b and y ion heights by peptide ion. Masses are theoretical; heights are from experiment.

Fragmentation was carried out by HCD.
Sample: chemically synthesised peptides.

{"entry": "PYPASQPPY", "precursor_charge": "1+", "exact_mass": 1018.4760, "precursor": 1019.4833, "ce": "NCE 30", "mz": [261.123, 279.134, 358.176, 376.187, 429.213, 516.245, 644.304, 741.357, 759.367], "intensity": [0.120, 0.220, 0.050, 1.000, 0.090, 0.030, 0.100, 0.040, 0.100], "ann": ["b(2)", "y(2)", "b(3)", "y(3)", "b(4)", "b(5)", "b(6)", "b(7)", "y(7)"]}

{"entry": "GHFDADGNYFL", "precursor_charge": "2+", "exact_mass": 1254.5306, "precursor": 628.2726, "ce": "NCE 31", "mz": [132.102, 195.088, 279.170, 342.156, 457.183, 528.220, 643.247, 700.269, 799.362, 814.311, 977.375], "intensity": [0.270, 0.160, 0.410, 0.060, 0.110, 0.130, 0.190, 0.100, 0.280, 1.000, 0.730], "ann": ["y(1)", "b(2)", "y(2)", "b(3)", "b(4)", "b(5)", "b(6)", "b(7)", "y(7)", "b(8)", "b(9)"]}

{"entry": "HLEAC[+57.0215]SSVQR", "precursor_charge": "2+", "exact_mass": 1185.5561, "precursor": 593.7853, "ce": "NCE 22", "mz": [175.119, 251.150, 380.193, 451.230, 489.278, 525.256, 576.310, 611.261, 736.341, 807.378, 884.393, 936.420, 1012.452, 1049.504], "intensity": [0.050, 1.000, 0.160, 0.090, 0.020, 0.100, 0.070, 0.040, 0.120, 0.260, 0.030, 0.970, 0.030, 0.250], "ann": ["y(1)", "b(2)", "b(3)", "b(4)", "y(4)", "y(9)++", "y(5)", "b(5)", "y(6)", "y(7)", "b(8)", "y(8)", "b(9)", "y(9)"]}

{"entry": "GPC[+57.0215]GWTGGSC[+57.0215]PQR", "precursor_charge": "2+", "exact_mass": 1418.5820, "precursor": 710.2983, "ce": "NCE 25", "mz": [155.081, 175.119, 303.178, 315.112, 372.134, 400.230, 558.213, 560.261, 633.261, 647.293, 659.261, 681.788, 704.314, 761.336, 860.336, 862.384, 1020.366, 1048.463, 1105.484, 1245.478, 1265.515], "intensity": [0.100, 0.130, 0.010, 0.310, 0.110, 0.200, 0.310, 0.100, 0.090, 0.100, 0.150, 0.200, 0.210, 0.740, 0.020, 1.000, 0.060, 0.270, 0.550, 0.020, 0.260], "ann": ["b(2)", "y(1)", "y(2)", "b(3)", "b(4)", "y(3)", "b(5)", "y(4)", "y(11)++", "y(5)", "b(6)", "y(12)++", "y(6)", "y(7)", "b(9)", "y(8)", "b(10)", "y(9)", "y(10)", "b(12)", "y(11)"]}

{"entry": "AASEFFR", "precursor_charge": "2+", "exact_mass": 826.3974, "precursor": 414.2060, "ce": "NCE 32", "mz": [143.081, 175.119, 230.114, 322.187, 469.256, 598.298, 685.330, 756.367], "intensity": [0.290, 0.910, 0.030, 0.130, 0.520, 0.210, 1.000, 0.200], "ann": ["b(2)", "y(1)", "b(3)", "y(2)", "y(3)", "y(4)", "y(5)", "y(6)"]}

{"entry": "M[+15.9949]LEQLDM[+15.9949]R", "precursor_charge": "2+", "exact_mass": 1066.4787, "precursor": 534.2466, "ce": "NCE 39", "mz": [175.119, 261.127, 322.154, 390.169, 437.181, 550.265, 678.324, 807.367, 920.451], "intensity": [0.397, 0.889, 1.000, 0.333, 0.286, 0.270, 0.492, 0.444, 0.111], "ann": ["y(1)", "b(2)", "y(2)", "b(3)", "y(3)", "y(4)", "y(5)", "y(6)", "y(7)"]}